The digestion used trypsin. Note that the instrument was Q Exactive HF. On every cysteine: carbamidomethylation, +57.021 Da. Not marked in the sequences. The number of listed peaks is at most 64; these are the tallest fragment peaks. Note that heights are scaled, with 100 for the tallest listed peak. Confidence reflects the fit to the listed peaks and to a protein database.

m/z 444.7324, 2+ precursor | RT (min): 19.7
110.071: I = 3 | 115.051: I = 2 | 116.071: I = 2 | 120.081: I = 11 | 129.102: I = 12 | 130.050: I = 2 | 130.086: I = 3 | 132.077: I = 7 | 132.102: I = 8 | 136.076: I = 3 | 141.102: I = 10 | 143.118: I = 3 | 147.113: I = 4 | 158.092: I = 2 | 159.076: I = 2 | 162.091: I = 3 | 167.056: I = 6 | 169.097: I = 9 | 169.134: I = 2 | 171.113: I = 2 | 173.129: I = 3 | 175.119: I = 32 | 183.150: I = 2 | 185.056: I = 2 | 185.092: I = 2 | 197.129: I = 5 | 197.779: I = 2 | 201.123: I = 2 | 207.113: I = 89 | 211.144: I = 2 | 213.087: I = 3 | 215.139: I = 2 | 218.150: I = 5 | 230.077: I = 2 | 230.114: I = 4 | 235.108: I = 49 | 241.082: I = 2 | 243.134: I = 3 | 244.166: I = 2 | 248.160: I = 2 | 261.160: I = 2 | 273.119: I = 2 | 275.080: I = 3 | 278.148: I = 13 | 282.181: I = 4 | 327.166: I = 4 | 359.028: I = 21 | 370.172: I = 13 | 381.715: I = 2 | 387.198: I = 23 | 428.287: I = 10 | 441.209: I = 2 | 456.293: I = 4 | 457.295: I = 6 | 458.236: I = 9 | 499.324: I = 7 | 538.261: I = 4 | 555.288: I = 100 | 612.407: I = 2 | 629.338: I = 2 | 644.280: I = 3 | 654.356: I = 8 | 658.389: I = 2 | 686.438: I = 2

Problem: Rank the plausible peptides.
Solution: SFVPAPDR
Chance of being right: 99%

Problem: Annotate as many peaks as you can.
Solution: 120.081: imm F, 141.102: internal PA-CO, 158.092: y1-NH3, 169.097: internal PA, 169.134: internal VP-CO, 175.119: y1, 185.092: internal PD-CO, 197.129: internal VP, 207.113: a2, 213.087: internal PD, 235.108: b2, 273.119: y2-NH3, 278.148: y5++, 370.172: y3-NH3, 387.198: y3, 441.209: y4-NH3, 458.236: y4, 538.261: y5-NH3, 555.288: y5, 654.356: y6

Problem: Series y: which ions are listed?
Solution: y1, y3, y4, y5 and y6.